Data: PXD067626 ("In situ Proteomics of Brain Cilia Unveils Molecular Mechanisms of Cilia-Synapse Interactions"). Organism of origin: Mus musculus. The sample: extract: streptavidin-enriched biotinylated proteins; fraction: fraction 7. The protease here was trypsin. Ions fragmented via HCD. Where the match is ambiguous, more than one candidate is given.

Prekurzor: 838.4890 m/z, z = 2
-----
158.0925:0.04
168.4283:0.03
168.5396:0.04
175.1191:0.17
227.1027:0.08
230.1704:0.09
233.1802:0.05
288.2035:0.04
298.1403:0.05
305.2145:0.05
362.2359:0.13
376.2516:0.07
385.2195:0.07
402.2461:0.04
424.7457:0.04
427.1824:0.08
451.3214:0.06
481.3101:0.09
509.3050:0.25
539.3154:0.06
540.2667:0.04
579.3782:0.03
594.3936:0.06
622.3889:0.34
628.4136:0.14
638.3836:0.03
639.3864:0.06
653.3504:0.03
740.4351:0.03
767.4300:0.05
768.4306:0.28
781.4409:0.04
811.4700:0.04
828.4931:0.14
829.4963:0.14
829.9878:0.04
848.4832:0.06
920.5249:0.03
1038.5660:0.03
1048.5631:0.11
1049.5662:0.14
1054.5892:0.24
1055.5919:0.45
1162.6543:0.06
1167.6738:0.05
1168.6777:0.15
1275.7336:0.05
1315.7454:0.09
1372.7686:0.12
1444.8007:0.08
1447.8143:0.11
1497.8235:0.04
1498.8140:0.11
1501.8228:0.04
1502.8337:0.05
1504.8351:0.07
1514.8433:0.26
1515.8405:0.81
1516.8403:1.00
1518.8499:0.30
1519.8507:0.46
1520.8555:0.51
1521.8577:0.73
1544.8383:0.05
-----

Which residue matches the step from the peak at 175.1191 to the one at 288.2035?
A gap of 113.0844 fits leucine or isoleucine (L/I), residue mass 113.0841.

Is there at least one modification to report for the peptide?
Yes, it has a TMTpro tag on the N-terminus.

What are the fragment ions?
m/z 175.1191: y1
m/z 288.2035: y2
m/z 402.2461: y3
m/z 628.4136: y5
m/z 828.4931: y7
m/z 1054.5892: y9
m/z 1167.6738: y10
m/z 362.2359: b1
m/z 509.3050: b2
m/z 622.3889: b3
m/z 848.4832: b5
m/z 1048.5631: b7
m/z 158.0925: y1-NH3
m/z 385.2195: y3-NH3
m/z 740.4351: y6-NH3
m/z 811.4700: y7-NH3
m/z 481.3101: a2
m/z 594.3936: a3
m/z 298.1403: PEA internal
m/z 427.1824: PEAE internal
m/z 540.2667: PEAEL internal
m/z 653.3504: PEAELL internal
m/z 305.2145: whole tag
m/z 829.4963: y7+i
m/z 1049.5662: b7+i

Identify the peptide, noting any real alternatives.
[+304.2071]-GFLPEAELLNLR [99%]

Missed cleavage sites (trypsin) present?
None.

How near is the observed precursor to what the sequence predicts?
The calculated m/z is 838.4887, so the error is +0.3 ppm.

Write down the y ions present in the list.
y1, y2, y3, y5, y7, y9 and y10.

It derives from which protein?
Transketolase (Tkt, P40142), residues 90 to 101.